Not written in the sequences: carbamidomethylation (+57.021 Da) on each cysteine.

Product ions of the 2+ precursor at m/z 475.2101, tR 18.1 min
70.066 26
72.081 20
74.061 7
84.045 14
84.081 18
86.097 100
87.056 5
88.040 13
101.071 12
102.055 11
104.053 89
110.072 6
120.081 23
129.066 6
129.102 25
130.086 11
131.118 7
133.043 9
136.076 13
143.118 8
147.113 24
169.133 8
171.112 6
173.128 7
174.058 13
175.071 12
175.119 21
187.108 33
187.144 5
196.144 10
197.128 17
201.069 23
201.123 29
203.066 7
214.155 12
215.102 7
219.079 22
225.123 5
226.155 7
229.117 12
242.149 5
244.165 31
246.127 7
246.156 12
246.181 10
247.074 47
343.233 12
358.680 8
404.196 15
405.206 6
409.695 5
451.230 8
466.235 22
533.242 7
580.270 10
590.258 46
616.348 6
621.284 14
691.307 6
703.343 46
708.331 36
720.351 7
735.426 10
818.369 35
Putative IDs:
#1 MDLGECPK: 99%
PTMs: only the fixed ones | Elemental formula: C38H64N10O14S2 | Theoretical neutral mass: 948.4045 Da | Explained intensity: 59% | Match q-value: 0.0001 | Protein: RNA-binding protein Luc7-like 2 (NEZAVI_LOCUS431, A0A9P0E2P5) | Species: Nezara viridula | Neutral mass: 948.406 Da
Interpreted peaks:
70.066 26 imm P
72.081 20 ?
74.061 7 ?
84.045 14 imm E-18
84.081 18 imm K-17
86.097 100 imm L/I
87.056 5 ?
88.040 13 imm D
101.071 12 ?
102.055 11 imm E
104.053 89 imm M
110.072 6 ?
120.081 23 ?
129.066 6 ?
129.102 25 y1-18
130.086 11 y1-17
131.118 7 ?
133.043 9 imm C(cam)
136.076 13 ?
143.118 8 int LG-28
147.113 24 y1
169.133 8 ?
171.112 6 int LG
173.128 7 ?
174.058 13 ?
175.071 12 ?
175.119 21 ?
187.108 33 ?
187.144 5 ?
196.144 10 ?
197.128 17 ?
201.069 23 ?
201.123 29 int DL-28
203.066 7 ?
214.155 12 ?
215.102 7 ?
219.079 22 a2
225.123 5 ?
226.155 7 y2-18
229.117 12 int DL
242.149 5 ?
244.165 31 y2
246.127 7 ?
246.156 12 ?
246.181 10 ?
247.074 47 b2
343.233 12 ?
358.680 8 ?
404.196 15 y3
405.206 6 ?
409.695 5 ?
451.230 8 ?
466.235 22 ?
533.242 7 y4
580.270 10 ?
590.258 46 y5
616.348 6 ?
621.284 14 ?
691.307 6 ?
703.343 46 y6
708.331 36 ?
720.351 7 ?
735.426 10 ?
818.369 35 y7

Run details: This one is from Nezara viridula. Sample details: material: salivary glands; sex and stage: mature female; extract: soluble protein extract, trypsin digest. The protease here was trypsin. Recorded on Q Exactive Plus.